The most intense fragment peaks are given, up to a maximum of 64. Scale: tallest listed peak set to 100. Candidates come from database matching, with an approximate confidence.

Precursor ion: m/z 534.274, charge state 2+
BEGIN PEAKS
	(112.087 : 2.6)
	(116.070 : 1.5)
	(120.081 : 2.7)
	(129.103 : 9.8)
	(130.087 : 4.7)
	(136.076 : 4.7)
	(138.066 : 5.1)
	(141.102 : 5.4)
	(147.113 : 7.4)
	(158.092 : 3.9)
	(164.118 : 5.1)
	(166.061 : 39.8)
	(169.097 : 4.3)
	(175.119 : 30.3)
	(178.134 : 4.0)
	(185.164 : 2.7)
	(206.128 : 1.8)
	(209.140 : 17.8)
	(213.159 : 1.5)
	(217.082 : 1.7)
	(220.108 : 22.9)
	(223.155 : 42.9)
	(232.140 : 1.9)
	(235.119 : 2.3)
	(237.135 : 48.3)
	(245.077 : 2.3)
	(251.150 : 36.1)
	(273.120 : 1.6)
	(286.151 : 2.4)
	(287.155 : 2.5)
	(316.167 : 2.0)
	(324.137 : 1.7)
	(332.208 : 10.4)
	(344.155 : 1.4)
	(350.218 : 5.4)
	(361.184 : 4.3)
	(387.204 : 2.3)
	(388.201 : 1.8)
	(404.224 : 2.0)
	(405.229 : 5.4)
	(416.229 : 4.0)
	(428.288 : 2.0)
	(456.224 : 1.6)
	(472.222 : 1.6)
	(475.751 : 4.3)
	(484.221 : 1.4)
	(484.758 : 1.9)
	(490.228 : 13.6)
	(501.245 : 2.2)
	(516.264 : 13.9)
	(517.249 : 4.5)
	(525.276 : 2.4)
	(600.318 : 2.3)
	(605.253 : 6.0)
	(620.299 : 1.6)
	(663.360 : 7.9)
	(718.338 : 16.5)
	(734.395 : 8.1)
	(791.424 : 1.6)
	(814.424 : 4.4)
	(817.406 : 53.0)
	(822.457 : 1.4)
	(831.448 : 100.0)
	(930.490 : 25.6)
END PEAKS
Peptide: HLVLDEADR (probable)
PTMs: none; Theoretical neutral mass: 1066.5407 Da; Backbone bonds with an ion: 7 of 8; Neutral mass: 1066.533 Da; Order not shown by the fragments: A7-D8
Peak assignments: 112.087: R-NH3 immonium, 158.092: y1-NH3, 175.119: y1, 223.155: a2, 251.150: b2, 273.120: y2-NH3, 332.208: b3-H2O, 344.155: y3-NH3, 350.218: b3, 361.184: y3, 490.228: y4, 525.276: prec-H2O^2, 605.253: y5, 718.338: y6, 817.406: y7, 930.490: y8

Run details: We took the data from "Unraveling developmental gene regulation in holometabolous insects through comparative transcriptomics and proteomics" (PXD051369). Organism: Bombyx mori. Sample details: material: whole animal; time: egg, freshly laid (white); stage: egg. The proteins underwent trypsin digestion. Peptides were fragmented with HCD and the spectra were recorded on Orbitrap Exploris 480.